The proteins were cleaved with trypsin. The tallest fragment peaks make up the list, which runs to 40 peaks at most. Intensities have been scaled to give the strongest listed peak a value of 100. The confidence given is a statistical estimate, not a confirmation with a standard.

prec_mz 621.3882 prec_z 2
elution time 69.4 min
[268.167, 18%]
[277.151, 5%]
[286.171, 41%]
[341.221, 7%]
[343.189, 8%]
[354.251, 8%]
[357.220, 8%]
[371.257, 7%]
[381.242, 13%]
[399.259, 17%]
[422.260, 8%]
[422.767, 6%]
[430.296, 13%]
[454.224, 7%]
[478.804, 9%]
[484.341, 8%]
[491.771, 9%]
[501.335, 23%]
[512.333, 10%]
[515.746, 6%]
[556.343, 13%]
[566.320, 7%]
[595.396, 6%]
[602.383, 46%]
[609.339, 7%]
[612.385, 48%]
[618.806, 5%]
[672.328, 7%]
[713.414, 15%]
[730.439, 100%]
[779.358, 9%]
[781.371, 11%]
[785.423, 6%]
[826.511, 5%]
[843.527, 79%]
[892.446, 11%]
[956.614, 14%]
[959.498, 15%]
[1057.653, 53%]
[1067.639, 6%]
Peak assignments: 430.296 (y4) | 501.335 (y5) | 602.383 (y6) | 730.439 (y7) | 843.527 (y8) | 422.260 (y8^2) | 956.614 (y9) | 478.804 (y9^2) | 1057.653 (y10) | 286.171 (b3) | 399.259 (b4) | 512.333 (b5) | 713.414 (y7-NH3) | 357.220 (y7-NH3^2) | 826.511 (y8-NH3) | 268.167 (b3-H2O) | 381.242 (b4-H2O) | 484.341 (a5) | 612.385 (precursor-H2O^2)
Matches:
1. ALTLLQTAGLLK (99%)
Modified residues: none
Chemical formula: C57H104N14O16
Calculated mass: 1240.7755 Da
Matched intensity: 76%
Bond coverage: 7 of 11
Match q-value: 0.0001
Neutral mass: 1240.762 Da